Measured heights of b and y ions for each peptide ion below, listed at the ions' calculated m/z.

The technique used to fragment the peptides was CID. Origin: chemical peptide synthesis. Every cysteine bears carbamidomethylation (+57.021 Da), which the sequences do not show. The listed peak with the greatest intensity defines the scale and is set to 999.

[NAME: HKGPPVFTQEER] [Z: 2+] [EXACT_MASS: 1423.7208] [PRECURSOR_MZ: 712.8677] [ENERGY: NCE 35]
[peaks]
266.161		151 (b2)
304.162		64 (y2)
323.183		35 (b3)
382.216		4 (b7^2+)
405.193		12 (y6^2+)
420.235		20 (b4)
433.204		16 (y3)
503.254		14 (y8^2+)
517.288		14 (b5)
551.780		71 (y9^2+)
561.263		19 (y4)
561.291		19 (b10^2+)
580.291		73 (y10^2+)
616.357		42 (b6)
644.338		609 (y11^2+)
662.310		42 (y5)
763.425		14 (b7)
809.379		56 (y6)
864.473		9 (b8)
992.531		7 (b9)
1005.500		57 (y8)
1102.553		253 (y9)
1121.574		66 (b10)
1159.574		999 (y10)
1250.616		22 (b11)
1287.669		13 (y11)

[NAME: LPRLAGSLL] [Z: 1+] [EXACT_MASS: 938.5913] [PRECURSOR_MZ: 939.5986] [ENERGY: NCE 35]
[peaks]
332.218		24 (y3)
367.245		83 (b3)
389.239		12 (y4)
460.277		6 (y5)
480.329		26 (b4)
551.366		53 (b5)
573.361		20 (y6)
608.388		39 (b6)
695.420		106 (b7)
729.462		633 (y7)
808.504		326 (b8)
826.515		999 (y8)

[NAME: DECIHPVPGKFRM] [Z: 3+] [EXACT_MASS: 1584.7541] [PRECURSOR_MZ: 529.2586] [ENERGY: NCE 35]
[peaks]
150.058		8 (y1)
227.118		12 (y3^2+)
245.077		90 (b2)
291.165		10 (y4^2+)
306.159		14 (y2)
319.676		3 (y5^2+)
328.129		10 (b5^2+)
368.202		384 (y6^2+)
376.655		10 (b6^2+)
405.107		134 (b3)
417.736		21 (y7^2+)
426.189		57 (b7^2+)
453.228		89 (y3)
466.263		328 (y8^2+)
503.227		63 (b9^2+)
518.192		121 (b4)
534.792		69 (y9^2+)
567.274		10 (b10^2+)
581.323		26 (y4)
591.334		192 (y10^2+)
638.344		83 (y5)
655.250		414 (b5)
671.350		999 (y11^2+)
718.859		135 (b12^2+)
735.397		367 (y6)
752.303		10 (b6)
834.465		32 (y7)
851.372		98 (b7)
931.518		121 (y8)
948.424		2 (b8)
1005.446		4 (b9)
1068.577		2 (y9)

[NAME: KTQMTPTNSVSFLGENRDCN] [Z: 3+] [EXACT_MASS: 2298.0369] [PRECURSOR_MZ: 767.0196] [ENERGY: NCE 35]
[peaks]
230.150		19 (b2)
245.128		20 (b4^2+)
293.091		36 (y2)
344.178		38 (b6^2+)
358.208		92 (b3)
404.156		26 (y6^2+)
408.118		123 (y3)
489.209		108 (y8^2+)
489.249		108 (b4)
495.240		53 (b9^2+)
544.774		201 (b10^2+)
562.743		410 (y9^2+)
564.219		160 (y4)
588.290		65 (b11^2+)
590.297		142 (b5)
606.259		349 (y10^2+)
661.824		413 (b12^2+)
678.262		287 (y5)
687.349		252 (b6)
718.366		938 (b13^2+)
746.877		179 (b14^2+)
756.331		351 (y13^2+)
788.397		99 (b7)
806.855		253 (y14^2+)
807.305		474 (y6)
811.398		256 (b15^2+)
855.381		99 (y15^2+)
864.326		527 (y7)
868.420		114 (b16^2+)
902.440		118 (b8)
905.905		157 (y16^2+)
946.470		563 (b17^2+)
971.425		450 (y17^2+)
977.411		195 (y8)
989.472		141 (b9)
1003.984		607 (b18^2+)
1035.454		347 (y18^2+)
1083.999		999 (b19^2+)
1085.978		262 (y19^2+)
1088.541		195 (b10)
1124.479		36 (y9)
1175.573		84 (b11)
1211.511		71 (y10)
1310.579		9 (y11)
1322.641		25 (b12)
1435.725		11 (b13)
1621.789		10 (b15)

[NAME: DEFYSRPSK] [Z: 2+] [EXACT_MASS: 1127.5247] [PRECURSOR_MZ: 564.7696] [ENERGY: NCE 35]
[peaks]
234.145		17 (y2)
244.153		17 (y4^2+)
245.077		387 (b2)
331.198		181 (y3)
369.201		26 (y6^2+)
392.145		230 (b3)
399.674		1 (b6^2+)
442.735		999 (y7^2+)
448.201		4 (b7^2+)
487.299		111 (y4)
491.717		3 (b8^2+)
507.256		630 (y8^2+)
574.331		523 (y5)
642.241		10 (b5)
737.394		763 (y6)
798.342		285 (b6)
884.462		419 (y7)
895.394		6 (b7)
982.427		72 (b8)
1013.505		1 (y8)

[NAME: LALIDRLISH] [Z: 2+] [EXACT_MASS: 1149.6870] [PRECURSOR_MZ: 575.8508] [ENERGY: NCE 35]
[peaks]
185.128		83 (b2)
243.109		302 (y2)
298.213		132 (b3)
313.193		18 (y5^2+)
356.193		133 (y3)
398.258		28 (b7^2+)
411.297		76 (b4)
427.248		141 (y7^2+)
454.800		32 (b8^2+)
469.277		155 (y4)
483.790		999 (y8^2+)
498.316		110 (b9^2+)
519.309		560 (y9^2+)
526.324		167 (b5)
625.378		251 (y5)
682.425		64 (b6)
740.405		406 (y6)
795.509		227 (b7)
853.489		281 (y7)
908.593		834 (b8)
966.573		156 (y8)
995.625		649 (b9)
1037.610		27 (y9)

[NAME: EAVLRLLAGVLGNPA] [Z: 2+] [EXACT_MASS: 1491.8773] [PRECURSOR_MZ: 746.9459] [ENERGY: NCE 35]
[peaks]
300.155		38 (b3)
301.151		26 (y3)
358.172		132 (y4)
398.258		28 (b7^2+)
413.239		56 (b4)
462.287		10 (b9^2+)
471.256		495 (y5)
540.830		30 (y11^2+)
568.364		50 (b11^2+)
569.341		71 (b5)
570.325		97 (y6)
597.372		78 (y12^2+)
627.346		356 (y7)
653.896		264 (b13^2+)
682.425		144 (b6)
698.383		306 (y8)
795.509		189 (b7)
811.467		27 (y9)
866.546		402 (b8)
923.567		63 (b9)
924.551		39 (y10)
1022.636		999 (b10)
1080.652		27 (y11)
1135.720		506 (b11)
1192.741		76 (b12)
1193.736		40 (y12)
1292.805		10 (y13)
1306.784		399 (b13)

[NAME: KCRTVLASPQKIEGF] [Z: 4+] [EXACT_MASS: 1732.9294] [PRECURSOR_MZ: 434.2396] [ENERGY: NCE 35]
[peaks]
145.070		1 (b2^2+)
149.083		2 (b3^3+)
166.086		156 (y1)
223.108		71 (y2)
223.121		71 (b3^2+)
253.483		1 (b6^3+)
277.162		34 (b7^3+)
289.133		2 (b2)
297.168		11 (y5^2+)
306.173		5 (b8^3+)
323.179		57 (b5^2+)
338.524		47 (b9^3+)
352.150		18 (y3)
361.198		5 (y6^2+)
379.721		15 (b6^2+)
381.210		145 (b10^3+)
409.724		123 (y7^2+)
415.239		64 (b7^2+)
423.908		18 (b11^3+)
445.234		10 (b3)
453.240		3 (y8^2+)
458.755		267 (b8^2+)
461.603		95 (b12^3+)
465.234		30 (y4)
504.617		405 (b13^3+)
507.282		32 (b9^2+)
523.624		999 (b14^3+)
535.952		9 (y14^3+)
545.301		4 (y10^2+)
546.282		3 (b4)
571.311		119 (b10^2+)
593.329		165 (y5)
635.358		7 (b11^2+)
645.350		1 (b5)
645.359		1 (y12^2+)
691.900		3 (b12^2+)
721.388		24 (y6)
723.409		2 (y13^2+)
756.422		1 (b13^2+)
758.434		1 (b6)
803.424		1 (y14^2+)
818.441		4 (y7)
829.471		1 (b7)
916.503		1 (b8)
976.510		1 (y9)

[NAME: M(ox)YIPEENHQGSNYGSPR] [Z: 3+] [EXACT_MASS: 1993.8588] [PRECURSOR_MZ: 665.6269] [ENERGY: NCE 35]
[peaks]
272.172		3 (y2)
311.106		84 (b2)
359.204		2 (y3)
416.225		7 (y4)
419.196		1 (y8^2+)
424.190		211 (b3)
483.225		2 (y9^2+)
515.719		1 (b8^2+)
521.243		1 (b4)
551.755		4 (y10^2+)
579.289		2 (y5)
579.748		4 (b9^2+)
608.259		2 (b10^2+)
608.776		17 (y11^2+)
650.285		3 (b5)
651.775		2 (b11^2+)
673.298		4 (y12^2+)
693.331		3 (y6)
708.796		2 (b12^2+)
737.819		8 (y13^2+)
779.328		5 (b6)
780.363		2 (y7)
786.345		999 (y14^2+)
790.328		4 (b13^2+)
818.838		1 (b14^2+)
837.385		12 (y8)
842.887		183 (y15^2+)
893.371		1 (b7)
910.881		1 (b16^2+)
924.419		15 (y16^2+)
965.444		5 (y9)
1030.430		2 (b8)
1102.502		1 (y10)
1158.488		1 (b9)
1216.545		1 (y11)
1345.588		1 (y12)